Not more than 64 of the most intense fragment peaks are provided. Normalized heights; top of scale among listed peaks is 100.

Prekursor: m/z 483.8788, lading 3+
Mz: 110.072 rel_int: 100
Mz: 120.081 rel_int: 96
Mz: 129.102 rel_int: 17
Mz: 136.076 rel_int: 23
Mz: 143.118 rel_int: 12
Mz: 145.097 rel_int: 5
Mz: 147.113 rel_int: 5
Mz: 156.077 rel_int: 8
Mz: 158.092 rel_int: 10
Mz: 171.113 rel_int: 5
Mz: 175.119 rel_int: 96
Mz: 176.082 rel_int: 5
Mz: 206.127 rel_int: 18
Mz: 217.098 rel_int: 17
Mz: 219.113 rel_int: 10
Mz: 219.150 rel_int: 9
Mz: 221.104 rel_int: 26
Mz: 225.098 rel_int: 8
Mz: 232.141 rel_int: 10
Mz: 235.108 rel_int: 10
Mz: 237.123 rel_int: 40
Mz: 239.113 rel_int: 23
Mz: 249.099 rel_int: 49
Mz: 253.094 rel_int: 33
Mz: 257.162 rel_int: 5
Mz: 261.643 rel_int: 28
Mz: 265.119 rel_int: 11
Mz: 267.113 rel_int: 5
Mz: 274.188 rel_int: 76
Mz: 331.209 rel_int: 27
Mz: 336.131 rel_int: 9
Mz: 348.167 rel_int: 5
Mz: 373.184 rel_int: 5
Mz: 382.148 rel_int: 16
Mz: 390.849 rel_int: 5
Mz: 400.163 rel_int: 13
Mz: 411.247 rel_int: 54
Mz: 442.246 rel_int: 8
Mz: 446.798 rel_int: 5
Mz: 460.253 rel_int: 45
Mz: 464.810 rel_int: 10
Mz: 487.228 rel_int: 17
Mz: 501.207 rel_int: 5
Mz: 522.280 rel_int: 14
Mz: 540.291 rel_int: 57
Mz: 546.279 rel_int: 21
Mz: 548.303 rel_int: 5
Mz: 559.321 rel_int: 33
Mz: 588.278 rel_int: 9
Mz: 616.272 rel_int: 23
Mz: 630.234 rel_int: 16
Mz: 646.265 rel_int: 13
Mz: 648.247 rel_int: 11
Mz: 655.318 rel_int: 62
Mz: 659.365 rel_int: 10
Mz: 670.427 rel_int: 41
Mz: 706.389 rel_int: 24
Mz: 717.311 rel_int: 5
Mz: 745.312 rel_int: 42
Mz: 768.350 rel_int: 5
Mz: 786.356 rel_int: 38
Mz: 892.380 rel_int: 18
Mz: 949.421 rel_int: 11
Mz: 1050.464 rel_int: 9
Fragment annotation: 175.119 y(1) +R, 274.188 y(2) +V, 411.247 y(3) +H, 206.127 y(3)(2+), 540.291 y(4) +E, 655.318 y(5) +D, 786.356 y(6) +M, 949.421 y(7) +Y, 1050.464 y(8) +T, 400.163 b(3) +FDH, 501.207 b(4) +T, 158.092 y(1)-NH3, 257.162 y(2)-NH3, 522.280 y(4)-H2O, 261.643 y(4)-H2O(2+), 768.350 y(6)-H2O, 382.148 b(3)-H2O, 646.265 b(5)-H2O, 235.108 a(2), 221.104 internal HT-H2O, 225.098 internal DH-CO, 237.123 internal TY-CO, 239.113 internal HT, 253.094 internal DH, 265.119 internal TY, 110.072 imm H, 120.081 imm F, 136.076 imm Y
Assignment: FDHTYMDEHVR (0.99)
Molecular formula: C63H88N18O20S; Explained intensity: 62%; Cleavages seen: 8 of 10

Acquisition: This sample is of Homo sapiens origin. The fragmentation method was HCD.